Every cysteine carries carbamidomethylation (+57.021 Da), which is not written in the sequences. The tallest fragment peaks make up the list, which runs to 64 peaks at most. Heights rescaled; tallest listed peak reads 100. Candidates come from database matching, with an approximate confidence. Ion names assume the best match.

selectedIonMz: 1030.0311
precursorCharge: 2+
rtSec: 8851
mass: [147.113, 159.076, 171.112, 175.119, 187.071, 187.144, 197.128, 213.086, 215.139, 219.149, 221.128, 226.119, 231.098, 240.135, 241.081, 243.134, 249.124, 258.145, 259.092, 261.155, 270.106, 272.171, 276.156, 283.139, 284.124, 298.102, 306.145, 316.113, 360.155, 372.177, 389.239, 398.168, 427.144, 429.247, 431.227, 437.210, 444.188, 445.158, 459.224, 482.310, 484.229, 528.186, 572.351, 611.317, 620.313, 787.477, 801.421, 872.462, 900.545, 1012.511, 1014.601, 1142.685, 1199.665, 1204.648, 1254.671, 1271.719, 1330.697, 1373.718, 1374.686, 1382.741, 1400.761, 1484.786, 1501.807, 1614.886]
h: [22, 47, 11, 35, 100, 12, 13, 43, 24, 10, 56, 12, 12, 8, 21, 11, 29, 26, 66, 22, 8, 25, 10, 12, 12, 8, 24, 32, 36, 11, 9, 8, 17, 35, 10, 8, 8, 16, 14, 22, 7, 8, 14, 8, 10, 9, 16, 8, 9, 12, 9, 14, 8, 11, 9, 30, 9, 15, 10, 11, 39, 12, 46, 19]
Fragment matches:
y_1	147.11
a_2	159.08
b_2	187.07
y_2-H2O	258.15
y_2	276.16
b_3-H2O	298.10
b_3	316.11
internal EEL	372.18
y_3	389.24
b_4-H2O	427.14
b_4	445.16
y_6	787.48
y_14++	872.46
y_7	900.55
y_9	1142.69
y_10-NH3	1254.67
y_10	1271.72
y_11-H2O	1382.74
y_11	1400.76
y_12-NH3	1484.79
y_12	1501.81
y_13	1614.89
Likeliest peptide: GEEELTEEELLRLELEK
ID confidence: 99%
PTMs: none
Formula: C88H147N21O35
Precursor mass error: +5.2 ppm
Backbone bonds with an ion: 12 of 16
Peptide ends: one end was not made by the enzyme

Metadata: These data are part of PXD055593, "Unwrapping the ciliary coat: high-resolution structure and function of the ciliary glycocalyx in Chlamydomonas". Taxonomy: Chlamydomonas reinhardtii. Sample conditions: strain: M32; genotype: wild type; material: isolated cilia. Cleavage enzyme: trypsin. Spectra from Q Exactive HF, fragmentation method HCD.